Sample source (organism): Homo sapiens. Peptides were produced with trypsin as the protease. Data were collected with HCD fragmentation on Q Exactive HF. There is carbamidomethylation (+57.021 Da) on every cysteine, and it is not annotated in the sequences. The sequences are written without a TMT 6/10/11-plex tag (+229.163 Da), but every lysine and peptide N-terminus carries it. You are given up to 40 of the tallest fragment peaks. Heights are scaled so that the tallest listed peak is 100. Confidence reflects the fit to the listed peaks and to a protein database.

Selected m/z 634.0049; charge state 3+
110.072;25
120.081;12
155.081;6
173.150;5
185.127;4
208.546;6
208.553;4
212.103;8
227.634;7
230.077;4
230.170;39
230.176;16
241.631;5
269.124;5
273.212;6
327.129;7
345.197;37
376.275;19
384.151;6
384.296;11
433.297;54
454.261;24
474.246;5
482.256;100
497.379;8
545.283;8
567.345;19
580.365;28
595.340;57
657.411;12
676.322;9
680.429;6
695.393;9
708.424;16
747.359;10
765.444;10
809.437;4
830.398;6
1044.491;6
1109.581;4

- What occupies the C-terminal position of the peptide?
  That is lysine (K).

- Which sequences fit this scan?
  {"DHLIGPNDNDFGK": "99%"}

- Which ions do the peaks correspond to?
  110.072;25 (imm(H))
120.081;12 (imm(F))
155.081;6 (int. GP)
173.150;5 (unknown)
185.127;4 (unknown)
208.546;6 (unknown)
208.553;4 (unknown)
212.103;8 (int. PN)
227.634;7 (unknown)
230.077;4 (int. ND)
230.170;39 (whole tag)
230.176;16 (unknown)
241.631;5 (b2++)
269.124;5 (int. GPN)
273.212;6 (unknown)
327.129;7 (int. PND)
345.197;37 (b1+)
376.275;19 (y1+)
384.151;6 (int. GPND)
384.296;11 (unknown)
433.297;54 (y2+)
454.261;24 (a2+)
474.246;5 (unknown)
482.256;100 (b2+)
497.379;8 (unknown)
545.283;8 (unknown)
567.345;19 (a3+)
580.365;28 (y3+)
595.340;57 (b3+)
657.411;12 (unknown)
676.322;9 (unknown)
680.429;6 (a4+)
695.393;9 (y4+)
708.424;16 (b4+)
747.359;10 (unknown)
765.444;10 (b5+)
809.437;4 (y5+)
830.398;6 (unknown)
1044.491;6 (unknown)
1109.581;4 (unknown)

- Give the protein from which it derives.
  Zinc finger CCCH domain-containing protein 7A (ZC3H7A, Q8IWR0), residues 950 to 962.

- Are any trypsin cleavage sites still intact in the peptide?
  No missed cleavages.

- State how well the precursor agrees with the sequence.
  theoretical_mz=634.0037; error=+1.9 ppm.